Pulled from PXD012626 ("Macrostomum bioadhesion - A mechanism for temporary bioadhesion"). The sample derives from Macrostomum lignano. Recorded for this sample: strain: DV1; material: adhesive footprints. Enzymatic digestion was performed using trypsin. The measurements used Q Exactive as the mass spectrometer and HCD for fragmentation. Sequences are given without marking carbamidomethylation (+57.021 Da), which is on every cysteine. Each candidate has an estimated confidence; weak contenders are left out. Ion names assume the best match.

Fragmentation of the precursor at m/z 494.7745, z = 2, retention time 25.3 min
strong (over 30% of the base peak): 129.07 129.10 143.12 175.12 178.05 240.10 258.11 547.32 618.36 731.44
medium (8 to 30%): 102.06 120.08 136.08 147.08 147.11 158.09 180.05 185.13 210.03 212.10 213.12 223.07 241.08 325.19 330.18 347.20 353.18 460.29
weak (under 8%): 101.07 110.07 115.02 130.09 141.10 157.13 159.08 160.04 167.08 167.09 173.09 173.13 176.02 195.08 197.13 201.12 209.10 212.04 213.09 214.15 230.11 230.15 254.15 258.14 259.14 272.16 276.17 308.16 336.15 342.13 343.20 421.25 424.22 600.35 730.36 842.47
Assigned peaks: 175.12 [y1 +R] | 276.17 [y2 +T] | 347.20 [y3 +A] | 460.29 [y4 +I] | 547.32 [y5 +S] | 618.36 [y6 +A] | 731.44 [y7 +I] | 258.11 [b2 +EQ] | 158.09 [y1-NH3] | 259.14 [y2-NH3] | 330.18 [y3-NH3] | 600.35 [y6-H2O] | 842.47 [y8-NH3] | 421.25 [y8-H2O(2+)] | 240.10 [b2-H2O] | 241.08 [b2-NH3] | 353.18 [b3-H2O] | 424.22 [b4-H2O] | 102.06 [a1] | 230.11 [a2] | 343.20 [a3] | 157.13 [internal IA-CO] | 159.08 [internal AS] | 173.09 [internal AT] | 173.13 [internal SI-CO] | 185.13 [internal IA] | 201.12 [internal SI] | 254.15 [internal IAS-H2O] | 272.16 [internal IAS] | 101.07 [imm Q]
Candidates:
1. EQIASIATR | almost certain, 99%
Elemental formula: C41H73N13O15
Monoisotopic mass: 987.5349 Da
Measured neutral mass: 987.534 Da